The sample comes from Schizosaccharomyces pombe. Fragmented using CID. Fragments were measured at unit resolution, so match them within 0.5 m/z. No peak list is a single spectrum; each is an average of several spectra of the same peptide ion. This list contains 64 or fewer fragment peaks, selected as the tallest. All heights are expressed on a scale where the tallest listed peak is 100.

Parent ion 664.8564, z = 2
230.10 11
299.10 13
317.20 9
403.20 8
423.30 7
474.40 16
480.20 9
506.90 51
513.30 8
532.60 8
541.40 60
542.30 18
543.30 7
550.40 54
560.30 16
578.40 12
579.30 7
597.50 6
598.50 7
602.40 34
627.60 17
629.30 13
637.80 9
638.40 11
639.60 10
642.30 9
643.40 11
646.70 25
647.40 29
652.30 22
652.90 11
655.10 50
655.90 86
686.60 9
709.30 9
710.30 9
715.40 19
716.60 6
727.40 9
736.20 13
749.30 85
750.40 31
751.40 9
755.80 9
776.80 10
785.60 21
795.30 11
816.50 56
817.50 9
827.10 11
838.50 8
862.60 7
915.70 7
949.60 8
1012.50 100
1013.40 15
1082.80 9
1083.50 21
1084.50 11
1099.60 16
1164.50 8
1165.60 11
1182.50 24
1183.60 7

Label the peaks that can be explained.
[(1012.50, "y9"), (655.90, "p-H2O^2"), (541.40, "y10-H2O^2"), (816.50, "y7"), (550.40, "y10^2"), (506.90, "y9^2"), (602.40, "y5"), (1182.50, "b11"), (1083.50, "b10"), (715.40, "y6"), (474.40, "y4"), (1099.60, "y10"), (1013.40, "y9+i"), (299.10, "b3-H2O"), (1165.60, "b11-NH3"), (1084.50, "b10+i"), (230.10, "b2"), (317.20, "b3"), (709.30, "b7-H2O"), (817.50, "y7+i"), (727.40, "b7"), (1164.50, "b11-H2O"), (513.30, "b5"), (838.50, "b8-NH3"), (915.70, "y8"), (1183.60, "b11+i"), (598.50, "y11-H2O^2"), (716.60, "y6+i")]

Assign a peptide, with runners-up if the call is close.
DNSPVTLQDLVK - almost certain, 99%

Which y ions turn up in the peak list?
y4, y5, y6, y7, y8, y9 and y10.

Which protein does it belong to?
Probable importin c550.11 (SPCC550.11, O59809), residues 990 to 1001.

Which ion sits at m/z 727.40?
The ion at m/z 727.40 is b7, corresponding to the first 7 residues (DNSPVTL), charge 1+.